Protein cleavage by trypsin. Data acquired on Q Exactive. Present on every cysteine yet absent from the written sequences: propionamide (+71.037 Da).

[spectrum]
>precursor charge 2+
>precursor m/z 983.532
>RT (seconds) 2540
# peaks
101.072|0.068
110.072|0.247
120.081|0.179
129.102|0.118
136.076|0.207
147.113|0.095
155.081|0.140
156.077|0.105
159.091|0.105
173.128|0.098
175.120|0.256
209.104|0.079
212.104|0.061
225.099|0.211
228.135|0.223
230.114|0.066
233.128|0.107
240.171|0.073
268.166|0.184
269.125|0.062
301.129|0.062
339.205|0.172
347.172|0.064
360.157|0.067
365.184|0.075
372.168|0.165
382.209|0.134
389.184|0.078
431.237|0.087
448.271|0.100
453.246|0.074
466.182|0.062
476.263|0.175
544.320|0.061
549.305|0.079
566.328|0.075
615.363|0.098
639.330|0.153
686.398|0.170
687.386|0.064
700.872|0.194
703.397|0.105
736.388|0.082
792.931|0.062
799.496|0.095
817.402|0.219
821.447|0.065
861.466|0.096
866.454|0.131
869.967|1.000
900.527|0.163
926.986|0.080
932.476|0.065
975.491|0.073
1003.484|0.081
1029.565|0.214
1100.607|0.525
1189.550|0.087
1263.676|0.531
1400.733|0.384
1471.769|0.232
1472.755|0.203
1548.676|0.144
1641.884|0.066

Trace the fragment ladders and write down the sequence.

Precursor m/z 983.532, charge 2+, neutral mass 1965.049 Da.

y ladder from the C-terminus, baseline water + proton = 19.018:
y1 175.120: +156.102 = R
y3 431.237: +256.117 = perhaps Q + Q
y4 544.320: +113.083 = L/I
y5 615.363: +71.043 = A
y6 686.398: +71.035 = A
y8 900.527: +214.129 = a gap that could be L/I + T
y9 1029.565: +129.038 = E
y10 1100.607: +71.042 = A
y11 1263.676: +163.069 = Y
y12 1400.733: +137.057 = H
y13 1471.769: +71.036 = A
y15 1641.884: +170.115 = a gap that could be A + V, or G + L/I
Gap from the last y ion to MH+: 324.17 = a gap (residues unknown)

Series: b; read from: N-terminus; start: a proton (1.007):
b2 228.135: +227.128 = a gap that could be A + R, or L/I + N, or Q + V
b4 382.209: +154.074 = a gap that could be G + P
b6 566.328: +184.119 = a gap that could be A + L/I
b7 703.397: +137.069 = H
b8 866.454: +163.057 = Y

Given the precursor mass, the b ion at 228.135 and the y ion at 1641.884 break bonds that are 97.05 apart: P
Given the precursor mass, the b ion at 382.209 and the y ion at 1641.884 break bonds that are 57.03 apart: G
Given the precursor mass, the b ion at 382.209 and the y ion at 1471.769 break bonds that are 113.09 apart: L/I

From these steps alone: <gap 227.128>PGLAHYAE<gap 214.129>AAL<gap 256.117>R. Each L may be isoleucine.

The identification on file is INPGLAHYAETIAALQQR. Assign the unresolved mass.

227.128 Da is IN, whose residues add up to 227.127.
214.129 Da is TI, whose residues add up to 214.132.
256.117 Da is QQ, whose residues add up to 256.117.
Total: 1965.043 Da calculated, 1965.049 Da from the precursor.

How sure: confident
Peak annotations: 101.072 (Q immonium), 110.072 (H immonium), 136.076 (Y immonium), 155.081 (PG internal), 175.120 (y1), 209.104 (AH internal), 212.104 (NP internal), 228.135 (b2), 268.166 (PGL internal), 269.125 (NPG internal), 301.129 (HY internal), 339.205 (PGLA internal), 365.184 (b4-17), 372.168 (AHY internal), 382.209 (b4), 431.237 (y3), 476.263 (PGLAH internal), 544.320 (y4), 549.305 (b6-17), 566.328 (b6), 615.363 (y5), 639.330 (PGLAHY internal), 686.398 (y6), 700.872 (y12^2+), 703.397 (b7), 736.388 (y13^2+), 792.931 (y14^2+), 821.447 (y15^2+), 861.466 (y16-17^2+), 866.454 (b8), 869.967 (y16^2+), 900.527 (y8), 926.986 (y17^2+), 1029.565 (y9), 1100.607 (y10), 1263.676 (y11), 1400.733 (y12), 1471.769 (y13), 1641.884 (y15)